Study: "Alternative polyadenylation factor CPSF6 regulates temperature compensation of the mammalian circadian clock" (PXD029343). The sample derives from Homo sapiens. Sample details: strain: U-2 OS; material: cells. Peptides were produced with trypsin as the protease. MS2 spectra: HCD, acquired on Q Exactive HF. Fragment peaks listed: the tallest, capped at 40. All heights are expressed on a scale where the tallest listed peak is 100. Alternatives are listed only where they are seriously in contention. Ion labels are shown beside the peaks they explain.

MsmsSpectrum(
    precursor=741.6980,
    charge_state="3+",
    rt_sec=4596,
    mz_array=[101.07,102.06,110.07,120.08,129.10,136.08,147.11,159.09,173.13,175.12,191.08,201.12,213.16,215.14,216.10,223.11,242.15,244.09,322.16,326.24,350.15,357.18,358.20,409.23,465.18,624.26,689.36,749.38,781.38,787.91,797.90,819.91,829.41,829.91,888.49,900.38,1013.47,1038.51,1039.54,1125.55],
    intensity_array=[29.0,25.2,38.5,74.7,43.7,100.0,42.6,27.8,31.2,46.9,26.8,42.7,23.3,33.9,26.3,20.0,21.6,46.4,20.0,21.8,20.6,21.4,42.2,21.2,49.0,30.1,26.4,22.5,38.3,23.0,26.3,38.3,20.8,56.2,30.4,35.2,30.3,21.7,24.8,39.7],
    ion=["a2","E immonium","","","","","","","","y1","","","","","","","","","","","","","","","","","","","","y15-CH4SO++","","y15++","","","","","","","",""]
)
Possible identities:
* AGEQAQPPGDQEPEAVLAM(+15.99)LR, uncertain, 60%